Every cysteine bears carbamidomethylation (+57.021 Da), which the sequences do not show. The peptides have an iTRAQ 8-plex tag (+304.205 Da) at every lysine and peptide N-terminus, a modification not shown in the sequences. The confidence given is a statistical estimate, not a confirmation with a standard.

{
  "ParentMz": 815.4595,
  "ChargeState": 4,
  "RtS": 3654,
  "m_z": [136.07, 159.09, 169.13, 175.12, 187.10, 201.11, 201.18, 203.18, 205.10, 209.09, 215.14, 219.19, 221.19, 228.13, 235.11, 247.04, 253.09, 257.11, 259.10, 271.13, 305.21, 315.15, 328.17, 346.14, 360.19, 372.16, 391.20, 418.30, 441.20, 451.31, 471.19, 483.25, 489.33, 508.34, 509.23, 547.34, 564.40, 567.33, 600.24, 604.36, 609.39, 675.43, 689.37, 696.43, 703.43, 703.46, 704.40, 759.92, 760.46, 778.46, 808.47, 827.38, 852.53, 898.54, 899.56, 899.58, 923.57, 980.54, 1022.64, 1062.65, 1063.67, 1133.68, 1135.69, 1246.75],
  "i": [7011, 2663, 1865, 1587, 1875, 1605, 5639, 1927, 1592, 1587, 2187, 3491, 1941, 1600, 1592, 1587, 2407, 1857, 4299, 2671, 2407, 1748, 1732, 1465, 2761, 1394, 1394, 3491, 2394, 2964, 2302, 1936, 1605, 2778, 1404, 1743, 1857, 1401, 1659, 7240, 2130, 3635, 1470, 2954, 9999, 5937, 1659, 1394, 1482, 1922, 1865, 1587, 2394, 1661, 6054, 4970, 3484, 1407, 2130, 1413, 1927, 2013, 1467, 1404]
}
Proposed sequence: LEGVPVYALSNASEEFLLVAGVSTGK
Certainty: 0.90
Other contenders: -
Modifications: only the fixed ones; Molecular formula: C134[13C]14H240N34[15N]2O45; Theoretical neutral mass: 3257.8009 Da; Protein match: Protein TIC 22-like, chloroplastic (Ahy_B03g061789, A0A444ZS04); Location: 79-104; Precursor neutral mass: 3257.809 Da; Residues the ladder does not order: P5-V6, Y7-A8, S10-L17, G21-V22
Assignments:
  703.43 b4
  604.36 b3
  136.07 imm Y
  899.56 b6
  418.30 b1
  923.57 y7
  451.31 y1
  696.43 y4
  508.34 y2
  852.53 y6
  609.39 y3
  1022.64 y8
  1133.68 b8
  778.46 y5-17
  547.34 b2
  1135.69 y9
  1246.75 b9

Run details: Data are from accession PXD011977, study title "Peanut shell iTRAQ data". The sample material stems from Arachis hypogaea. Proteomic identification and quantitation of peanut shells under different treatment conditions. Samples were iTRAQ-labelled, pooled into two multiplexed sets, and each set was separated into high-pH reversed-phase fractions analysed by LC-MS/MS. Conditions of this sample: run type: fraction series; material: shell; extract: high-pH reversed-phase peptide fraction; itraq channels: mixed treatment conditions. Digestion was done with trypsin. Data were collected on TripleTOF 5600.